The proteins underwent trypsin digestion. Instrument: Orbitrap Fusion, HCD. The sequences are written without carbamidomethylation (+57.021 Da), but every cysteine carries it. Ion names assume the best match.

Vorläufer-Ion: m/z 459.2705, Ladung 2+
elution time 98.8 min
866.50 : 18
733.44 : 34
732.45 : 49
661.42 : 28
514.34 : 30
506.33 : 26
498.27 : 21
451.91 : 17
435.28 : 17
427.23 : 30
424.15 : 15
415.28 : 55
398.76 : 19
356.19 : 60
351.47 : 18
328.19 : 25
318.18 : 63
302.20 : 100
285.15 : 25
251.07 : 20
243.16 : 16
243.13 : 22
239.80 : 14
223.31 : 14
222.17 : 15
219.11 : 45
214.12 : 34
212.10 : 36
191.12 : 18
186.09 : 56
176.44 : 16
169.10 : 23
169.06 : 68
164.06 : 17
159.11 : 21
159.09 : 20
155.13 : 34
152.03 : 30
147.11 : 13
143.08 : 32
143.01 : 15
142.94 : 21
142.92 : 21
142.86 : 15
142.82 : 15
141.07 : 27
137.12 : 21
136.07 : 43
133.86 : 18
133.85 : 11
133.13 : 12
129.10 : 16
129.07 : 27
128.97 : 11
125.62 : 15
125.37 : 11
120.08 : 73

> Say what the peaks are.
155.13 (y1 +K(+8)) | 302.20 (y2 +F) | 415.28 (y3 +I) | 514.34 (y4 +V) | 661.42 (y5 +F) | 732.45 (y6 +A) | 186.09 (b2 +GQ) | 137.12 (y1-H2O) | 169.06 (b2-NH3) | 318.18 (internal AFV) | 120.08 (immonium F)

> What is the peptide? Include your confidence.
GQAFVIFK(+8) (prob. 99%)

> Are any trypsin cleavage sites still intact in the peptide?
Count: 0.

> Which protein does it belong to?
U1 small nuclear ribonucleoprotein A (SNRPA, P09012), residues 53 to 60 (shared; other genes: 1).

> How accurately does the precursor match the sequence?
Referenced to the computed m/z of 459.2704, the error is +0.3 ppm.

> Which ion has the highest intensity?
At m/z 302.20 the ion is y2, which denotes the last 2 residues (FK), charge 1+.